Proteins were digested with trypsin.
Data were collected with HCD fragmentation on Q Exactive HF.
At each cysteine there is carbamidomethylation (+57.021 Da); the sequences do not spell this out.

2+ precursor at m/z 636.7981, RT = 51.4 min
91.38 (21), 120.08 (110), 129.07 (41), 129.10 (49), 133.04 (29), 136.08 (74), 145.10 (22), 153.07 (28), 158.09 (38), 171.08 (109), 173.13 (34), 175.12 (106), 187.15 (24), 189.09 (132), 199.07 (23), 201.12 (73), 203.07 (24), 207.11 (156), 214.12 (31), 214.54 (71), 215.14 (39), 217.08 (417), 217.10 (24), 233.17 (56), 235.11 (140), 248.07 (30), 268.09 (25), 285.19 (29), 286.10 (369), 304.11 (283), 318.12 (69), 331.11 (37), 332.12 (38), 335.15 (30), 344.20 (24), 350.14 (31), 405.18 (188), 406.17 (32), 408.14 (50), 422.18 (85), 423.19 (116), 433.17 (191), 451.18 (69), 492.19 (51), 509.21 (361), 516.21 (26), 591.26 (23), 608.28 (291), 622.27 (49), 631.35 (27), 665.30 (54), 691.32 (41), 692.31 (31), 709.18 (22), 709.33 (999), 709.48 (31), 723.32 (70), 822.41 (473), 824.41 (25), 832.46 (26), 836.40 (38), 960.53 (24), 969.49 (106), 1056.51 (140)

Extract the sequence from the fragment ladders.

The precursor ion at m/z 636.7981 carries charge 2+, so its neutral mass is 1271.582 Da.

Stepping through the y ions from the C-terminus, beginning from water plus a proton (19.018):
y1 175.12: +156.10 = R
y2 335.15: +160.03 = C(+57.02)
y3 422.18: +87.03 = S
y4 509.21: +87.03 = S
y5 608.28: +99.07 = V
y6 709.33: +101.05 = T
y7 822.41: +113.08 = L/I
y8 969.49: +147.08 = F
y9 1056.51: +87.02 = S
Interval from the last y ion to the full peptide (MH+): 216.08 = possibly D + T, or E + S

The b series goes from the N-terminus, and its starting value is a proton (1.007):
b2 217.08: +216.07 = possibly D + T, or E + S
b3 304.11: +87.03 = S
b4 451.18: +147.07 = F
b6 665.30: +214.12 = possibly L/I + T

Together the steps give (216.07 Da)SFLTVSSCR, with each open stretch written as its mass. Mass does not tell L from I, so L stands for either.

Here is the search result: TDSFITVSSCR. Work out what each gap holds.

- TD: calculated 216.075, observed 216.07
Its calculated mass is 1271.582 Da, and the precursor gives 1271.582.

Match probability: 99%
Matched peaks: 175.12 -> y1 +R | 335.15 -> y2 +C | 422.18 -> y3 +S | 509.21 -> y4 +S | 608.28 -> y5 +V | 709.33 -> y6 +T | 822.41 -> y7 +I | 969.49 -> y8 +F | 1056.51 -> y9 +S | 217.08 -> b2 +TD | 304.11 -> b3 +S | 451.18 -> b4 +F | 665.30 -> b6 +IT | 158.09 -> y1-NH3 | 318.12 -> y2-NH3 | 492.19 -> y4-NH3 | 591.26 -> y5-NH3 | 691.32 -> y6-H2O | 692.31 -> y6-NH3 | 199.07 -> b2-H2O | 286.10 -> b3-H2O | 433.17 -> b4-H2O | 189.09 -> a2 | 423.19 -> a4 | 173.13 -> int(TV-CO) | 187.15 -> int(IT-CO) | 201.12 -> int(TV) | 203.07 -> int(DS) | 207.11 -> int(SF-CO) | 215.14 -> int(IT) | 235.11 -> int(SF) | 248.07 -> int(SC) | 332.12 -> int(DSF-H2O) | 350.14 -> int(DSF) | 120.08 -> imm F | 133.04 -> imm C(cam)